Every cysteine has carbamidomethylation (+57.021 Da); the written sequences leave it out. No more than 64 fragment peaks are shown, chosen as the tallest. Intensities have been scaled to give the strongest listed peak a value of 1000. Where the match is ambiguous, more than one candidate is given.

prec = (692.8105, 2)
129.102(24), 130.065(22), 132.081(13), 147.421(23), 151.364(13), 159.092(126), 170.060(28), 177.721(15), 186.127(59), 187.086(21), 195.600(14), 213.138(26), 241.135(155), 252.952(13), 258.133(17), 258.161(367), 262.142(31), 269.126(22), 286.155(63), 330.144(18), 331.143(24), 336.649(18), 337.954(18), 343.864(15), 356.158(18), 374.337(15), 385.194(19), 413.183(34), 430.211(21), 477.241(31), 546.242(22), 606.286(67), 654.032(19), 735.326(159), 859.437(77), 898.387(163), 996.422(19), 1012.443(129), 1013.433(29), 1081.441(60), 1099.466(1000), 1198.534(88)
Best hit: WVSNYEESQSR (confidence 0.99)
Molecular formula: C59H85N17O22; Error: +0.7 ppm; Backbone bonds with an ion: 7 of 10; Observed mass: 1383.606 Da; Stretches of unproven order: S8-R11
Matched peaks: 477.24 [y4] | 606.29 [y5] | 735.33 [y6] | 898.39 [y7] | 1012.44 [y8] | 1099.47 [y9] | 1198.53 [y10] | 286.16 [b2] | 1081.44 [y9-H2O] | 258.16 [a2] | 159.09 [immonium W]

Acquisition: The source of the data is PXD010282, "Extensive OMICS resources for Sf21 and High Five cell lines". The study's record names Spodoptera frugiperda and Trichoplusia ni. Conditions of this sample: strain: High Five; material: cells; extract: tryptic peptides, high pH reversed-phase prefractionated; method: MaxQuant Andromeda peak list, HCD FTMS. Cleavage enzyme: trypsin. Fragment peaks have been charge-reduced to 1+ wherever their charge could be determined.